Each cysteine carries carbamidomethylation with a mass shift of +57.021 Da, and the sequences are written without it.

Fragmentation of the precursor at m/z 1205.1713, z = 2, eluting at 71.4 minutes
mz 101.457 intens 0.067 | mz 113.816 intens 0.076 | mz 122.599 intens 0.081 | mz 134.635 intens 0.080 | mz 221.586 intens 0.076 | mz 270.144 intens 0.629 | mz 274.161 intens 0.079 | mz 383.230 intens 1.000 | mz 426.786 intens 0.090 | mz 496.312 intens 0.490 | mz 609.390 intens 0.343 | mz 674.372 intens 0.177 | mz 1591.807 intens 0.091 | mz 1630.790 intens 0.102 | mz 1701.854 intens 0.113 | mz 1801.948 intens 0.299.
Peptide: [Acetyl]-LNIIIVAEGAIDTQNKPITSEK - tentative
Assigned peaks:
mz,ion
270.144,b2
383.230,b3
496.312,b4
609.390,b5
674.372,y6
1701.854,y16

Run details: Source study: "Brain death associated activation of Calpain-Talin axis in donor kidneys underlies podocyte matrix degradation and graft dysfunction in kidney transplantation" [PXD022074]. Organism: Homo sapiens. Sample details: run type: fraction series; material: kidney cortex biopsy, pooled; fraction: gel slice 09. Protein digestion was performed with trypsin. What were the spectra measured on? Q Exactive HF.